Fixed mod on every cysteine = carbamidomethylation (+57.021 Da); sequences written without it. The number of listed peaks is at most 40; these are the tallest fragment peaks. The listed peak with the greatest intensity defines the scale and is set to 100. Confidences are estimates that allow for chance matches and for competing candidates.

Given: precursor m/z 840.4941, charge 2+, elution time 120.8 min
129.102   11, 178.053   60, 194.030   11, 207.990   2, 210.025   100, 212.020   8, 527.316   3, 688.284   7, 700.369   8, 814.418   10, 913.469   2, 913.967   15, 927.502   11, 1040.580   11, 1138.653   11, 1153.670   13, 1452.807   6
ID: KVAEVILLNPQQATR 0.90
Mods: none | Calculated mass: 1678.9730 Da | Intensity explained: 22% | Bond coverage: 6 of 14 | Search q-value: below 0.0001 | Protein match: HTH-type transcriptional regulator HexR (hexR, Q88P32) | Location: 21-35 | Taxon: Pseudomonas putida | Residues whose order the peaks leave open: K1-V2, A3-V5, P10-R15
Labelled peaks: y10 at 1153.670, y9 at 1040.580, y8 at 927.502, y7 at 814.418, y6 at 700.369, y13 at 1452.807, b5 at 527.316

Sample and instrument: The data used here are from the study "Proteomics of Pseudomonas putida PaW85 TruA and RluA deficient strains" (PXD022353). The sample is from Pseudomonas putida KT2440. Experimental condition: strain: PaW85 (KT2440 isogenic); material: whole cells; genotype: wild type; medium: M9 glucose + casamino acids; time: mid-log phase. Digestion was done with trypsin. Recorded on LTQ Orbitrap XL.